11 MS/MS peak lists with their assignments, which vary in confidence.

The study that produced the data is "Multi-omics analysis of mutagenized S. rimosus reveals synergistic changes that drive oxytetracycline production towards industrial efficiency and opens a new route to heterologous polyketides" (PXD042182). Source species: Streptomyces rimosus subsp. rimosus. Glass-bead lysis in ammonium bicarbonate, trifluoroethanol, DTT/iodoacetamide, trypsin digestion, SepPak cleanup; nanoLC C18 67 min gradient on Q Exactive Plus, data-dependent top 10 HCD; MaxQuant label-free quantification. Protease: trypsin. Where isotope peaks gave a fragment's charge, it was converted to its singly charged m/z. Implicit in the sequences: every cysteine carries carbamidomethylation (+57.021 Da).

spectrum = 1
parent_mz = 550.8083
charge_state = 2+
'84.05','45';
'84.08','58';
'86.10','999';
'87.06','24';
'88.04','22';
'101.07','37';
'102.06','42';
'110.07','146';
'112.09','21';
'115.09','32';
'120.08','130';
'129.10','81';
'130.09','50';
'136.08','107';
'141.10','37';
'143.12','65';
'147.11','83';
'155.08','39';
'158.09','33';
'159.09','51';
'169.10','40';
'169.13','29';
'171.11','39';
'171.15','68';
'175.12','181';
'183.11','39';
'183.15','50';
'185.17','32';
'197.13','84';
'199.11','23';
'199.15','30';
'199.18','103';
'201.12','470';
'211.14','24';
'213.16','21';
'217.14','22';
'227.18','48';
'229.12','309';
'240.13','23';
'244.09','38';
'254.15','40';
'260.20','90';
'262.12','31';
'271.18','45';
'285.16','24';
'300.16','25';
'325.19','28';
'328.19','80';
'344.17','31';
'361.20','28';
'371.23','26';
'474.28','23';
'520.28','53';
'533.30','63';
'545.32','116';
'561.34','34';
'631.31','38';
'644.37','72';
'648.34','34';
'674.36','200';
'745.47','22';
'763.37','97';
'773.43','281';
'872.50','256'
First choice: DIVVEALWR, 99%
Molecular formula: C51H81N13O14; Error: -0.5 ppm; Matched intensity: 61%; Species: Streptomyces rimosus
Fragment ions: Imm-L/I at 86.10, a2 at 201.12, b2 at 229.12, y6 at 773.43, y7 at 872.50, y5 at 674.36, y1 at 175.12, y4 at 545.32, b3 at 328.19, internal VV-CO at 171.15, Imm-W at 159.09, Imm-E-H2O at 84.05, Imm-E at 102.06, y1-NH3 at 158.09, internal IV-CO at 185.17, y2-NH3 at 344.17, internal VV at 199.15, y2 at 361.20, internal VEA at 300.16, y3 at 474.28, a1 at 88.04, Imm-R-NH3 at 112.09, internal IV at 213.16

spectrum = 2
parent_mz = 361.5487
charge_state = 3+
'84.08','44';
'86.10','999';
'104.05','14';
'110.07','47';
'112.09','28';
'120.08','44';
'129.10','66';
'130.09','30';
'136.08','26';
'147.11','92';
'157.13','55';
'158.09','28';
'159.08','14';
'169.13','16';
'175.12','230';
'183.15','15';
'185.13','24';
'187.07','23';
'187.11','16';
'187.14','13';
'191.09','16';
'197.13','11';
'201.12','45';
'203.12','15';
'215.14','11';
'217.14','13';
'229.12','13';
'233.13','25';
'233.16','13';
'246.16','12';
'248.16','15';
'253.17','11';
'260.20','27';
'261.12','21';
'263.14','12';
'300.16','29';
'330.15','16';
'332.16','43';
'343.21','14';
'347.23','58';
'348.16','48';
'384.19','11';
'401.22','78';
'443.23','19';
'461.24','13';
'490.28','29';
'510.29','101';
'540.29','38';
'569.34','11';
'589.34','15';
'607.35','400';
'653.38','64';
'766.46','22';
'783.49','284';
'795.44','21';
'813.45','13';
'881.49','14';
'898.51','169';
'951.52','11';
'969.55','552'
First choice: IADLLRPER, 99%
Molecular formula: C47H83N15O14; Error: -0.1 ppm; Matched intensity: 65%; Species: Streptomyces rimosus
Fragment ions: Imm-L/I at 86.10, y8 at 969.55, y6 at 783.49, y1 at 175.12, y7 at 898.51, y3 at 401.22, y5-NH3 at 653.38, a2 at 157.13, internal DL-CO at 201.12, y4-NH3 at 540.29, b3 at 300.16, Imm-R-NH3 at 112.09, y1-NH3 at 158.09, b2 at 185.13, internal AD at 187.07, y6-NH3 at 766.46, y7-NH3 at 881.49, internal AD-CO at 159.08, internal DL at 229.12, y3-NH3 at 384.19

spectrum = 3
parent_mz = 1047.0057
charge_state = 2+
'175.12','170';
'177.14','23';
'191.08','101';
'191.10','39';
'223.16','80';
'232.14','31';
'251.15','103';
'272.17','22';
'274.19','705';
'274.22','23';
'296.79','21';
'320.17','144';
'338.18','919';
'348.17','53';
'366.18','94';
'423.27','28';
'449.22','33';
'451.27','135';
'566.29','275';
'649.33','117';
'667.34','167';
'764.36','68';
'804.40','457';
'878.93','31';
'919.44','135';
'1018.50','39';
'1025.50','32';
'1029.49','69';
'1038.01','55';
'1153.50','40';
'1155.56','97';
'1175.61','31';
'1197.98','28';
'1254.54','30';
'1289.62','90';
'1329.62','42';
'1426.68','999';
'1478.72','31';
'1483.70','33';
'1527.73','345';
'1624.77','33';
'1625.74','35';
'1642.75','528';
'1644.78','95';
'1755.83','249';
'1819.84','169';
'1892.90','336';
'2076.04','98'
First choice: SLHIDTPSSHVDWTAGDVR, 99%
Molecular formula: C90H137N27O31; Error: -0.3 ppm; Matched intensity: 88%; Species: Streptomyces rimosus
Fragment ions: y13 at 1426.68, b3 at 338.18, y2 at 274.19, y15 at 1642.75, y7 at 804.40, y14 at 1527.73, y17 at 1892.90, b5 at 566.29, y16 at 1755.83, y1 at 175.12, b17 at 1819.84, b6 at 667.34, b3-H2O at 320.17, b4 at 451.27, y8 at 919.44, b6-H2O at 649.33, internal LH at 251.15, y10 at 1155.56, internal HID at 366.18, b12 at 1289.62, internal LH-CO at 223.16, y14²⁺ at 764.36, precursor-H2O²⁺ at 1038.01, y12 at 1329.62, y9 at 1018.50, y15-NH3 at 1625.74, a4 at 423.27

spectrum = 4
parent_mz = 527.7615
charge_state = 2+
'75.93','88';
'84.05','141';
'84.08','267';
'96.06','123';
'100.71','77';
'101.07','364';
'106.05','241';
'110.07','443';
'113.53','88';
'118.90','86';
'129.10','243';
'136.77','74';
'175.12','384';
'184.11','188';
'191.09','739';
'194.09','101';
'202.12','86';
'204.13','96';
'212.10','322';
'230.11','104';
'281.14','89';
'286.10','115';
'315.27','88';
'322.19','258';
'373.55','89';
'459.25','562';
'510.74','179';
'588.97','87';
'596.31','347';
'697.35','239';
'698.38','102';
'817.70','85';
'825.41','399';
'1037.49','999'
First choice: QTQTHHFR, 99%
Molecular formula: C45H67N17O13; Error: -1.9 ppm; Matched intensity: 46%; Species: Streptomyces rimosus
Fragment ions: y3 at 459.25, Imm-H at 110.07, y6 at 825.41, y1 at 175.12, a1 at 101.07, y4 at 596.31, b2-H2O at 212.10, y2 at 322.19, y5 at 697.35, Imm-Q-NH3 at 84.05, b2 at 230.11, a2 at 202.12

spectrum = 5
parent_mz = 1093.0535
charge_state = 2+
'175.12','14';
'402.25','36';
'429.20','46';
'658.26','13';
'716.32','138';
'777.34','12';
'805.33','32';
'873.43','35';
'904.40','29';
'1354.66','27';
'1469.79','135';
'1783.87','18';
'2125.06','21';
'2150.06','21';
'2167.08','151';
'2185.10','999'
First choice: RDETVDHGLALFLSNDNLR, 60%; alternatively another sequence or form, 40%
Fragment ions: precursor at 2185.10, b6 at 716.32, y13 at 1469.79, y3 at 402.25, b16 at 1783.87

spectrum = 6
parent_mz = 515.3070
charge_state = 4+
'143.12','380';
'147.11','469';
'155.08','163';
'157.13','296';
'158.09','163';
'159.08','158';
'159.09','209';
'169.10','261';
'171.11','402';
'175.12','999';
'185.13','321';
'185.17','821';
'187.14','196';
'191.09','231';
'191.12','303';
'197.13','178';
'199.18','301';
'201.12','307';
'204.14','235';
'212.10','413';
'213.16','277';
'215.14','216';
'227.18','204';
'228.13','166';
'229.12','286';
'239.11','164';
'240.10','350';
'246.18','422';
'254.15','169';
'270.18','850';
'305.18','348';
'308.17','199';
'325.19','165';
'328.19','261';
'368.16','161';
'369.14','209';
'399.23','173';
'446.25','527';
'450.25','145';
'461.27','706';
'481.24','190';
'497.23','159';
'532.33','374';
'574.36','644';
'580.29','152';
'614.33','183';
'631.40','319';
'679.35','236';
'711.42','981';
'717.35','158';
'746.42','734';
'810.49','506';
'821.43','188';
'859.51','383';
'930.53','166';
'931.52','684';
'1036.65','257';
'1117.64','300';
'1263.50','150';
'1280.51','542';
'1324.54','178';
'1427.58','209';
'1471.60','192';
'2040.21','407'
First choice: QQELKPNLALLVHLGVTGK, 90%
Molecular formula: C93H160N26O26; Error: -0.4 ppm; Matched intensity: 32%; Species: Streptomyces rimosus
Fragment ions: y7 at 711.42, internal LGV at 270.18, y5 at 461.27, y6 at 574.36, y8 at 810.49, y1 at 147.11, b2-NH3 at 240.10, y3 at 305.18, b10-H2O at 1117.64, y10 at 1036.65, y2 at 204.14, b3-NH3 at 369.14, internal HLG at 308.17, b4-H2O at 481.24, internal PNL at 325.19, b2-H2O at 239.11, b3-H2O at 368.16

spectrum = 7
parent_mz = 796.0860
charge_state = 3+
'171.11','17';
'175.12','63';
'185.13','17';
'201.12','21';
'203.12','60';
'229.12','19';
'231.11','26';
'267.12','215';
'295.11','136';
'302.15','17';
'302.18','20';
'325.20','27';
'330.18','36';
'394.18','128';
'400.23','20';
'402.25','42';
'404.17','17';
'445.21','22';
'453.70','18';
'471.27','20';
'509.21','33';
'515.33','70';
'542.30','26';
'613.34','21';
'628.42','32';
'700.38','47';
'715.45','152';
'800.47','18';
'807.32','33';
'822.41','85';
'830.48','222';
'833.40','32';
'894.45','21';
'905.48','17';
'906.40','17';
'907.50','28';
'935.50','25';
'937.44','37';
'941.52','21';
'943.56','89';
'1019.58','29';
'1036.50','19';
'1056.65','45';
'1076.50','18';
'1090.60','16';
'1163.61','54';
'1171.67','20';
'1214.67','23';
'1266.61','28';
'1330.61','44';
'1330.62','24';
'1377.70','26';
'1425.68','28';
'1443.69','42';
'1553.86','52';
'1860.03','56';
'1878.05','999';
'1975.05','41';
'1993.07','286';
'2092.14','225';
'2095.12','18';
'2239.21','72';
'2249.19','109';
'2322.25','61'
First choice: M[+15.9949]FVDPARPGVEDLIDSIIAGVR, 99%
Molecular formula: C105H172N28O33S; Error: -0.0 ppm; Matched intensity: 77%; Species: Streptomyces rimosus
Fragment ions: y18 at 1878.05, y19 at 1993.07, y20 at 2092.14, y8 at 830.48, a2 at 267.12, y7 at 715.45, b2 at 295.11, b3 at 394.18, y9 at 943.56, y21 at 2239.21, y5 at 515.33, y1 at 175.12, y18-H2O at 1860.03, y15 at 1553.86, y10 at 1056.65, b12 at 1330.61, y4 at 402.25, b13 at 1443.69, y19-H2O at 1975.05, b3-CH4SO at 330.18, b4 at 509.21, y6 at 628.42, b7 at 833.40, b12-CH4SO at 1266.61, b13-H2O at 1425.68, internal PAR at 325.20, b2-CH4SO at 231.11, b4-CH4SO at 445.21, internal SI at 201.12, y11 at 1171.67, internal VE at 229.12, internal IA at 185.13

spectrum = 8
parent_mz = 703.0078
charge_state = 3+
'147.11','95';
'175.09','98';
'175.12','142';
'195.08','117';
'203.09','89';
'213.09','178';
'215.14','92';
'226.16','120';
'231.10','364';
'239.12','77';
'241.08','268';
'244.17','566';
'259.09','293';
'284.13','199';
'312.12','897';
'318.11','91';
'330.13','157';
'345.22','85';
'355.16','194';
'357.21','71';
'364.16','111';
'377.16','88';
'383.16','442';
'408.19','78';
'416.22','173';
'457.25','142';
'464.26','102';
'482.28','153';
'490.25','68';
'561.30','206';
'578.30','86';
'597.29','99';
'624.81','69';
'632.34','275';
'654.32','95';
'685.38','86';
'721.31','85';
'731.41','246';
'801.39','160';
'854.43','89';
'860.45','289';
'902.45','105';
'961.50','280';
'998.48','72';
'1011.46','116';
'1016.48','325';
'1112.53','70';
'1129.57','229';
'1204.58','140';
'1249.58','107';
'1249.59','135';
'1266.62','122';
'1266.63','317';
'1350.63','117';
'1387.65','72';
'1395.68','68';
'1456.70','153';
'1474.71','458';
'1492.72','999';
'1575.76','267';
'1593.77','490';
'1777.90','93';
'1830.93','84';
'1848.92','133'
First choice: EEAALTPEHLNTFGDHTPK, 99%
Molecular formula: C92H139N25O32; Error: -0.1 ppm; Matched intensity: 63%; Species: Streptomyces rimosus
Fragment ions: y13 at 1492.72, b3-H2O at 312.12, y2 at 244.17, y14 at 1593.77, y13-H2O at 1474.71, b4-H2O at 383.16, a2 at 231.10, y9 at 1016.48, b2 at 259.09, b2-H2O at 241.08, y14-H2O at 1575.76, y10 at 1129.57, y7 at 801.39, b3 at 330.13, y4 at 482.28, y11-NH3 at 1249.59, y17 at 1848.92, y11 at 1266.62, y2-H2O at 226.16, internal PEH at 364.16, y8 at 902.45, y4-H2O at 464.26, y6 at 654.32, y1 at 147.11, y16 at 1777.90, internal LT at 215.14, y3 at 345.22, y17-H2O at 1830.93, internal HT at 239.12, y9-H2O at 998.48, internal AALT at 357.21, y11-H2O²⁺ at 624.81, y12 at 1395.68

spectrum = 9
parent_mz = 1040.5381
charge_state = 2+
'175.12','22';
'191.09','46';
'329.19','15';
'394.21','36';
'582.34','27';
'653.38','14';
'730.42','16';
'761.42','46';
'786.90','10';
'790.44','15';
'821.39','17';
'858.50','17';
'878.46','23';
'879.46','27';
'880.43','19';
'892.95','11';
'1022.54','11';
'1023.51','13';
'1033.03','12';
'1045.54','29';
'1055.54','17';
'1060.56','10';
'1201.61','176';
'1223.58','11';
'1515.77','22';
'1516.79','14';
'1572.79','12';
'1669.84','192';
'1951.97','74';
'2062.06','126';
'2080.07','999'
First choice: KPANPGPGATEGAAAHAPAPAAR, 90%
Molecular formula: C89H142N30O28; Error: +0.3 ppm; Matched intensity: 77%; Species: Streptomyces rimosus
Fragment ions: precursor at 2080.07, y19 at 1669.84, b14-H2O at 1201.61, y22 at 1951.97, b4-NH3 at 394.21, y6 at 582.34, y1 at 175.12, y17 at 1515.77, y8 at 790.44, y7 at 653.38, y18 at 1572.79, y12 at 1060.56, y18²⁺ at 786.90

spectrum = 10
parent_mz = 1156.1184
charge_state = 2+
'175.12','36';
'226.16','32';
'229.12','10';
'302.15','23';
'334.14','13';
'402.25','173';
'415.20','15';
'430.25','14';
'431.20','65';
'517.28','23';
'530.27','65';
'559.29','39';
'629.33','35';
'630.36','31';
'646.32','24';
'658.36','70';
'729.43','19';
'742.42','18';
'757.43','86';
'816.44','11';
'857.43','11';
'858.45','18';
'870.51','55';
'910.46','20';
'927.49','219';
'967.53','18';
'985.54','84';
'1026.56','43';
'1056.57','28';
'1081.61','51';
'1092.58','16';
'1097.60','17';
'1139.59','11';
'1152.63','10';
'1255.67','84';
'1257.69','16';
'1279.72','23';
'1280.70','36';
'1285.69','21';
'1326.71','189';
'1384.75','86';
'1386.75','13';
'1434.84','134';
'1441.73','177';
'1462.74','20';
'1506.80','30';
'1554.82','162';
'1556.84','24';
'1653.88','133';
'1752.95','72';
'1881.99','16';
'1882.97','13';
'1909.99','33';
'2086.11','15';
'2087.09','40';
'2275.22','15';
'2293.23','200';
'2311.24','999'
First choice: KPGFEVVIDATGAVPAIEDGLGR, 99%
Molecular formula: C103H167N27O33; Error: +0.1 ppm; Matched intensity: 82%; Species: Streptomyces rimosus
Fragment ions: precursor at 2311.24, y9 at 927.49, y14 at 1326.71, y15 at 1441.73, y4 at 402.25, y16 at 1554.82, y17 at 1653.88, b7 at 757.43, b14 at 1384.75, y13 at 1255.67, b9 at 985.54, y18 at 1752.95, b6 at 658.36, internal PGFEV at 530.27, internal PGFE at 431.20, b8 at 870.51, y10 at 1026.56, b5 at 559.29, y1 at 175.12, internal PGFEVV at 629.33, b19 at 1909.99, b2 at 226.16, a6 at 630.36, b10 at 1056.57, y6 at 646.32, y5 at 517.28, internal PGF at 302.15, b13 at 1285.69, y9-NH3 at 910.46, a7 at 729.43, b9-H2O at 967.53, y11 at 1097.60, y19 at 1881.99, a13 at 1257.69, b4 at 430.25, internal GFE at 334.14, internal EV at 229.12

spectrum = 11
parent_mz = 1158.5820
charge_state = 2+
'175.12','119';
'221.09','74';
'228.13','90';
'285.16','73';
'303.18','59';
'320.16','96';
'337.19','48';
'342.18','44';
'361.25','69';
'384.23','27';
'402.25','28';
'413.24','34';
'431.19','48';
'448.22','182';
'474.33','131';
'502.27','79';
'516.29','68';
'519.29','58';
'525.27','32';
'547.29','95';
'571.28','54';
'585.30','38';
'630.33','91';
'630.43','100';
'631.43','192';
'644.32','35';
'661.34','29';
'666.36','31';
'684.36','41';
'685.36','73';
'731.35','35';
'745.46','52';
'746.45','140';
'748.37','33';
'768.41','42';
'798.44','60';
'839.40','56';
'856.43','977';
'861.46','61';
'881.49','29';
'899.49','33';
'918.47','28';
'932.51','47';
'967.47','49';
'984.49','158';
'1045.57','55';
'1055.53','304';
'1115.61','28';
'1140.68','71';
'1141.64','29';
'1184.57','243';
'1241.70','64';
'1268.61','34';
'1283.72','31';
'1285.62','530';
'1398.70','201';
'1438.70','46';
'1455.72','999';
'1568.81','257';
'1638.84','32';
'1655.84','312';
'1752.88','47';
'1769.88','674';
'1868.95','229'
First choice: YGVQVNSLGLTEAQPENNVQR, 99%
Molecular formula: C98H158N30O35; Error: -0.5 ppm; Matched intensity: 77%; Species: Streptomyces rimosus
Fragment ions: y13 at 1455.72, y7 at 856.43, y16 at 1769.88, y11 at 1285.62, y15 at 1655.84, y9 at 1055.53, y14 at 1568.81, y10 at 1184.57, y17 at 1868.95, y12 at 1398.70, b4 at 448.22, y8 at 984.49, y1 at 175.12, b3 at 320.16, b5 at 547.29, y5 at 630.33, internal VQ at 228.13, b2 at 221.09, internal GVQ at 285.16, y4 at 516.29, y2 at 303.18, a5 at 519.29, y7-NH3 at 839.40, y8-NH3 at 967.47, b4-NH3 at 431.19, y13-NH3 at 1438.70, internal QVN at 342.18, b7 at 748.37, y3 at 402.25, b9 at 918.47, internal GVQV at 384.23